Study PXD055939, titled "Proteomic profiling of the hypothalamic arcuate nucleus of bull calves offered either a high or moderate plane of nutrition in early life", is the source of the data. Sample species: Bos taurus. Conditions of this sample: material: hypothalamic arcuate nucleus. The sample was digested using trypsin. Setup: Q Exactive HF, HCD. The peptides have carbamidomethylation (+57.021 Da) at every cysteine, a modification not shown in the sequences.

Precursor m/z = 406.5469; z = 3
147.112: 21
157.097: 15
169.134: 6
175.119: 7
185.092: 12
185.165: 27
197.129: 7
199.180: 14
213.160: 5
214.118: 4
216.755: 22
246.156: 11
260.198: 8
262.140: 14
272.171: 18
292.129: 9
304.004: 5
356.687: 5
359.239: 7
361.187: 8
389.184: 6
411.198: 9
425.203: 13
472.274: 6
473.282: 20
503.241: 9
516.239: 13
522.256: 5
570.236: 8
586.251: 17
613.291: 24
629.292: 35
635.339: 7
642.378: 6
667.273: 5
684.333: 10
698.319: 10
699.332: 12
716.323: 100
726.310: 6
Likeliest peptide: LVPSHAPDEPR - confident, 99%
Formula: C53H84N16O17 | Theoretical neutral mass: 1216.6200 Da | Precursor mass error: -1.0 ppm | Bonds covered: 7 of 10 | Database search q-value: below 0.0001 | Neutral mass: 1216.619 Da
Fragment assignments:
mz,ion
175.119,y1
272.171,y2
516.239,y4
613.291,y5
684.333,y6
411.198,y7 2+
503.241,y9 2+
213.160,b2
522.256,b10 2+
185.165,a2